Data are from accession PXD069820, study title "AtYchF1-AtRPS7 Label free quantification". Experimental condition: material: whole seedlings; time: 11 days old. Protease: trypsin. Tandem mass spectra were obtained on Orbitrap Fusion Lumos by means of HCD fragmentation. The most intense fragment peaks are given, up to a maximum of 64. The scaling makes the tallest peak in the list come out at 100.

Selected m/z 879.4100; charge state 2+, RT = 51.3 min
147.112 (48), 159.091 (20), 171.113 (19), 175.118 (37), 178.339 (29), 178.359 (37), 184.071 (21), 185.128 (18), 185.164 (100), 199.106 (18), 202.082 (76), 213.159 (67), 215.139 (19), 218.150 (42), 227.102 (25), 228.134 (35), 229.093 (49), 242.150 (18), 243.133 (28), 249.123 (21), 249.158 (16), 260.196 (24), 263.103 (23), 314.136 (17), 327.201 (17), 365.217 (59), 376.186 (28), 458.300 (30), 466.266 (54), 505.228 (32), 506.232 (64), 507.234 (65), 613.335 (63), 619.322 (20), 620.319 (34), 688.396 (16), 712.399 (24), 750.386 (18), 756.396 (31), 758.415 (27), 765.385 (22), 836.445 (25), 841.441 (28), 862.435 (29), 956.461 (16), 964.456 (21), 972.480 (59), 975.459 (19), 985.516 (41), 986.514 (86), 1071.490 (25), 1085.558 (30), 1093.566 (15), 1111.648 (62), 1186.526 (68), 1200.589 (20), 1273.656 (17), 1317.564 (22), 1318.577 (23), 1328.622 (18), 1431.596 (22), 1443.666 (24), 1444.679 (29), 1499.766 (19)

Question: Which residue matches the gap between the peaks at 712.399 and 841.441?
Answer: The spacing comes out at 129.042. That corresponds to glutamate (E), residue mass 129.043.

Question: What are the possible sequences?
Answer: VLNNMDDDEVFTFAK
Certainty: 0.99

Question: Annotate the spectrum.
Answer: y1 (147.112) | y2 (218.150) | y3 (365.217) | y4 (466.266) | y5 (613.335) | y6 (712.399) | y7 (841.441) | y8 (956.461) | y9 (1071.490) | y10 (1186.526) | y11 (1317.564) | y12 (1431.596) | b2 (213.159) | b3 (327.201) | a2 (185.164) | internal-EVF (376.186) | y11 13C (1318.577)

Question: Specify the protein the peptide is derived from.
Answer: Pyridoxal 5'-phosphate synthase-like subunit PDX1.2 (PDX12, Q9ZNR6), residues 194 to 208; the same sequence is also encoded elsewhere (other genes: 2).

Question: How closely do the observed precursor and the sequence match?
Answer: Calc. m/z 879.4062, error +4.3 ppm.